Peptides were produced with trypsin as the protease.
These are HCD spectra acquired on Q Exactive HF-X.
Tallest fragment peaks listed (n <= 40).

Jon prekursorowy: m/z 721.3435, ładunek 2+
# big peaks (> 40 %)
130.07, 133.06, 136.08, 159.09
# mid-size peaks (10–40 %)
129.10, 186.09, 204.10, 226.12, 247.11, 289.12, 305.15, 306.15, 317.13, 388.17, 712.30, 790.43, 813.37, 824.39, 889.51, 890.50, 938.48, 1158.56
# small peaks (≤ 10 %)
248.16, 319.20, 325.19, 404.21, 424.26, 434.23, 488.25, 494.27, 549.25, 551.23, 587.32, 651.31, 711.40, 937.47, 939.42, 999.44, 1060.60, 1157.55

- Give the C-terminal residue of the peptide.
  Asparagine (N).

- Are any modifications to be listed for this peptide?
  Modifications to report: none.

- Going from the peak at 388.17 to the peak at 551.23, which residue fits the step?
  The observed gap, 163.06, agrees with the residue mass of tyrosine (Y), 163.06.

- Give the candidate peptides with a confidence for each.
  NAMAYYGPAVVTAN (confident, 99%)

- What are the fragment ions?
  133.06 -> y1, 136.08 -> immonium Y, 186.09 -> b2, 204.10 -> y2, 226.12 -> GPA internal, 305.15 -> y3, 317.13 -> b3, 325.19 -> GPAV internal, 388.17 -> b4, 404.21 -> y4, 551.23 -> b5, 939.42 -> b9

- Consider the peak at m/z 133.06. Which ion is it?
  Peak m/z 133.06 -> y1: the last residue (N), charge 1+.

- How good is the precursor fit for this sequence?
  Calculation gives m/z 721.3427, hence an error of +1.2 ppm.

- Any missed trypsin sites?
  Missed sites: 0.